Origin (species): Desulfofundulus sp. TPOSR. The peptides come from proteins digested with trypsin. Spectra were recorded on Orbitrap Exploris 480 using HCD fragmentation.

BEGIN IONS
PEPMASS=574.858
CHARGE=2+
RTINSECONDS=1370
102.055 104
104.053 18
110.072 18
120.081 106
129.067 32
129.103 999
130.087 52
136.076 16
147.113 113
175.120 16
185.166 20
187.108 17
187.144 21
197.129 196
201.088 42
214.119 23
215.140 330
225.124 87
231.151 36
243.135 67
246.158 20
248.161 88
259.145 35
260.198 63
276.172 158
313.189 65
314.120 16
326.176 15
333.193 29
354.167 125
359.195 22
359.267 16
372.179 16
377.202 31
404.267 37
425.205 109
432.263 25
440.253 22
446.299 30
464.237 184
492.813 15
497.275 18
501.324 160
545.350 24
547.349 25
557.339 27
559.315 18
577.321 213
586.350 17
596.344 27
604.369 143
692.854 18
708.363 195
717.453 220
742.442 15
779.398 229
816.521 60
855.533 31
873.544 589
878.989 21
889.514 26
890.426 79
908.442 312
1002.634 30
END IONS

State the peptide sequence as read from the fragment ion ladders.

The precursor has m/z 574.858 and charge 2+, which gives a neutral mass of 1147.701 Da.

y-ion series, C-terminus onward, starting at 19.018 (water plus a proton):
y1 147.113: +128.095 = K
y2 260.198: +113.085 = L/I
y3 359.267: +99.069 = V
y4 446.299: +87.032 = S
y5 547.349: +101.050 = T
y6 604.369: +57.020 = G
y7 717.453: +113.084 = L/I
y8 816.521: +99.068 = V
y9 873.544: +57.023 = G
The gap from the last y ion to the whole peptide (MH+) is 275.16, which corresponds to possibly F + K (order not shown)

b series from the N-terminal end, starting value H+ (1.007):
b2 276.172: +275.165 = possibly F + K (order not shown)
b3 333.193: +57.021 = G
b4 432.263: +99.070 = V
b5 545.350: +113.087 = L/I
b? 889.514: +344.164 = an unread stretch
Beyond the last b ion, up to the whole peptide (MH+, less water): 241.18 = possibly K + L/I (order not shown)

Combined: <275.165>GVLGTSVLK. These steps give only the mass of each gap. Leu and Ile weigh the same, so both are written L.

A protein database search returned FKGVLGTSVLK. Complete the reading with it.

FK accounts for the 275.165 gap (calc. 275.163).
The peptide's calculated mass is 1147.696 Da.

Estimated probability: 0.99
Annotation:
* 147.113 = y1
* 260.198 = y2
* 359.267 = y3
* 446.299 = y4
* 547.349 = y5
* 604.369 = y6
* 717.453 = y7
* 816.521 = y8
* 873.544 = y9
* 501.324 = y10²⁺
* 276.172 = b2
* 333.193 = b3
* 432.263 = b4
* 545.350 = b5
* 889.514 = b9
* 129.103 = y1-H2O
* 130.087 = y1-NH3
* 855.533 = y9-H2O
* 492.813 = y10-NH3²⁺
* 259.145 = b2-NH3
* 404.267 = a4
* 359.195 = internal LGTS
* 120.081 = Imm-F